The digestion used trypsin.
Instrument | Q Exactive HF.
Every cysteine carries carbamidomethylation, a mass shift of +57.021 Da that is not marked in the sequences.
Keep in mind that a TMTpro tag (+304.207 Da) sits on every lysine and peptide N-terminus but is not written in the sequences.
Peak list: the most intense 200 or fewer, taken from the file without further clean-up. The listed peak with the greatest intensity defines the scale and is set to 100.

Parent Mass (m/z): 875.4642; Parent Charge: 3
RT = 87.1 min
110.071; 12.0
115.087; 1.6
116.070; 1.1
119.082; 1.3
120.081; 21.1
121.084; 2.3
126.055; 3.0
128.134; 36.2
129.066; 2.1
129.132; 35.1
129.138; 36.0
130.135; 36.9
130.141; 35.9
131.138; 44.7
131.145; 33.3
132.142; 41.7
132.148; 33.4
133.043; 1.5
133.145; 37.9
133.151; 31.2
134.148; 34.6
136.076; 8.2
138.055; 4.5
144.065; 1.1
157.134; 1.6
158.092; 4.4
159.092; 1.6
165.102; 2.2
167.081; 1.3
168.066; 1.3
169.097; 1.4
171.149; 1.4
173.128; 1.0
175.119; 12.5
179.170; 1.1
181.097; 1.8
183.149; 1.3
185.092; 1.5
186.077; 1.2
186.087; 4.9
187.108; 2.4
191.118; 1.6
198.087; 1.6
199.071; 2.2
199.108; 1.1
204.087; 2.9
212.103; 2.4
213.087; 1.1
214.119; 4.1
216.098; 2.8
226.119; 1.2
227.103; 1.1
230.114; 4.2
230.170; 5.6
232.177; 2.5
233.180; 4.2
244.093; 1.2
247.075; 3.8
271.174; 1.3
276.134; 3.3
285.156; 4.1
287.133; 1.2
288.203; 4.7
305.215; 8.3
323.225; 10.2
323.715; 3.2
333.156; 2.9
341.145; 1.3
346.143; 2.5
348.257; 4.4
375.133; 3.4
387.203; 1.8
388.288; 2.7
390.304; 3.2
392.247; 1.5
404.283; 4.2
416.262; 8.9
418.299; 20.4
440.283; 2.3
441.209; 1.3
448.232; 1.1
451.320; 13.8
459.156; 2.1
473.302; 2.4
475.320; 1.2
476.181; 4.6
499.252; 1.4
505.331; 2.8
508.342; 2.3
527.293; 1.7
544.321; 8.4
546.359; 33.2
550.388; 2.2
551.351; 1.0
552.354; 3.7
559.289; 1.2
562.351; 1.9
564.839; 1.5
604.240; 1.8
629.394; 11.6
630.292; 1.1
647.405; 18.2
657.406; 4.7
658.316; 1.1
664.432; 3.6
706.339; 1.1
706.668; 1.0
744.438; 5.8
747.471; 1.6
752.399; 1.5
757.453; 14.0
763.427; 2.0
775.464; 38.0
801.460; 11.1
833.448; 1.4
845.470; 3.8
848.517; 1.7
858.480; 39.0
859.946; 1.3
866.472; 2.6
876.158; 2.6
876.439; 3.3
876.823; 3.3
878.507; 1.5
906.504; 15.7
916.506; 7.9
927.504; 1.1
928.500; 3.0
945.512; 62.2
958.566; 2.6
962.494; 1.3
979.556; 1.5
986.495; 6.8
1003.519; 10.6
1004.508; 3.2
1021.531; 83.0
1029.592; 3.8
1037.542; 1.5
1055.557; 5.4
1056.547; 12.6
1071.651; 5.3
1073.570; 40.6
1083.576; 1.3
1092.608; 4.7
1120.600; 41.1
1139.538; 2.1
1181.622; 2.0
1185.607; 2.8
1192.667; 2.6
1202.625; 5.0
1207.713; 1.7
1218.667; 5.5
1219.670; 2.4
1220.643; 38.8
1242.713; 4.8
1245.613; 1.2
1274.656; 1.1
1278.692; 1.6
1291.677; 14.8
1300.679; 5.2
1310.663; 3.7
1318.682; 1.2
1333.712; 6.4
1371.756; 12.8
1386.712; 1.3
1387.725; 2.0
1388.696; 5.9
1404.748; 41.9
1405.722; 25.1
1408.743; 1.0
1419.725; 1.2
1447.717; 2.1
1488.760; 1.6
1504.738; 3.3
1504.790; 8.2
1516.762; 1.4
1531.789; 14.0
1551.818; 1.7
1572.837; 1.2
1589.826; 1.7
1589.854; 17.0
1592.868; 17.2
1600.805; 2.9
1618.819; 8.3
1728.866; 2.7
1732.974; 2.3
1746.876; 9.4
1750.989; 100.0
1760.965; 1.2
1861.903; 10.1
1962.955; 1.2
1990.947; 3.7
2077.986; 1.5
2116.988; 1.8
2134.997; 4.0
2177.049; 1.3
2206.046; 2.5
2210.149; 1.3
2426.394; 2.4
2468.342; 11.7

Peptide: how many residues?
The peptide is 22 residues long.

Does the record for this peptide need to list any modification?
No, nothing to report.

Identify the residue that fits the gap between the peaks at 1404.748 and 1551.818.
The peaks are 147.070 apart, matching phenylalanine (F) with residue mass 147.068.

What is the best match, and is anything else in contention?
1. IQTQMDVVNAFQSGGSIQGALR [0.99]

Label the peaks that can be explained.
ion	m/z
imm. F	120.08
imm. F iso1	121.08
tag reporter	128.13
internal GA	129.07
tag reporter	129.13
tag reporter	129.14
tag reporter	130.14
tag reporter	130.14
tag reporter	131.14
tag reporter	131.15
tag reporter	132.14
tag reporter	132.15
tag reporter	133.15
tag reporter	133.15
tag reporter	134.15
y1-NH3	158.09
y1	175.12
internal NA	186.09
internal QS-H2O	198.09
internal QT-H2O	212.10
internal VN	214.12
internal QS	216.10
internal QT	230.11
internal MD	247.08
y2-NH3	271.17
internal FQ	276.13
internal VNA	285.16
y2	288.20
tag ion	305.22
internal NAF	333.16
internal MDV	346.14
internal QMD	375.13
a1	390.30
y4	416.26
b1	418.30
internal TQMD	476.18
y5-NH3	527.29
y5	544.32
b2	546.36
b3-H2O	629.39
b3	647.41
y6	657.41
y7	744.44
a4	747.47
b4-H2O	757.45
b4	775.46
y8	801.46
y9	858.48
y17 2+	859.95
a5	878.51
b5	906.50
y10-H2O	927.50
y10	945.51
b6-H2O	1003.52
b6-NH3	1004.51
b6	1021.53
y11-H2O	1055.56
y11-NH3	1056.55
y11	1073.57
a7	1092.61
b7	1120.60
y12	1220.64
y13-NH3	1274.66
y13	1291.68
b9	1333.71
b10-NH3	1387.73
y14-NH3	1388.70
b10	1404.75
y14	1405.72
y15	1504.79
b11	1551.82

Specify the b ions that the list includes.
b1, b2, b3, b4, b5, b6, b7, b9, b10 and b11.

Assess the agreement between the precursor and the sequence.
That is an error of -0.2 ppm, since the calculated m/z is 875.4644.